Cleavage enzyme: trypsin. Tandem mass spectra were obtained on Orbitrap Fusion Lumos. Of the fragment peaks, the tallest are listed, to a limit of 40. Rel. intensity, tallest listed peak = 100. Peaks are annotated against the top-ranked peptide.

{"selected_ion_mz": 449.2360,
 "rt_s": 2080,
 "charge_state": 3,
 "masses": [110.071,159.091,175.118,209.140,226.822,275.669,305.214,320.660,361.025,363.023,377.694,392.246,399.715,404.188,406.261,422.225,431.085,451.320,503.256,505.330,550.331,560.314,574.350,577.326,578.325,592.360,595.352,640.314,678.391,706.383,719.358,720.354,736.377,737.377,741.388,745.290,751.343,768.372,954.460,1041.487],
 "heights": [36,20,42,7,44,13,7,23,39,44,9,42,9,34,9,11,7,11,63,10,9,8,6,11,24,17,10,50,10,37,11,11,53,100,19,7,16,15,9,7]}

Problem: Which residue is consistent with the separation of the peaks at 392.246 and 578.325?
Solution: The gap equals 186.079 and corresponds to tryptophan (W), which has a residue mass of 186.079.

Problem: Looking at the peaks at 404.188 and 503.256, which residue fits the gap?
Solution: A difference of 99.068 is observed; it matches valine (V), residue mass 99.068.

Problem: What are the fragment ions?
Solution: immonium H 110.071 | immonium W 159.091 | y1 175.118 | whole tag 305.214 | y5^2 320.660 | b1 392.246 | y3 404.188 | b4^2 422.225 | y4 503.256 | a2 550.331 | b2-H2O 560.314 | b2 578.325 | y5 640.314 | a3 678.391 | b3 706.383 | y6-NH3 751.343 | y6 768.372 | y7 954.460

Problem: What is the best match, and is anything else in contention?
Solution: (tmtpro)-SWQHVNDR, almost certain, 99%

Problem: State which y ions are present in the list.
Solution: y1, y3, y4, y5, y6 and y7.

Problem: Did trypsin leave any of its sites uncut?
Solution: No, none.

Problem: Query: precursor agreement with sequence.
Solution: Calculated m/z 449.2359 implies an error of +0.2 ppm.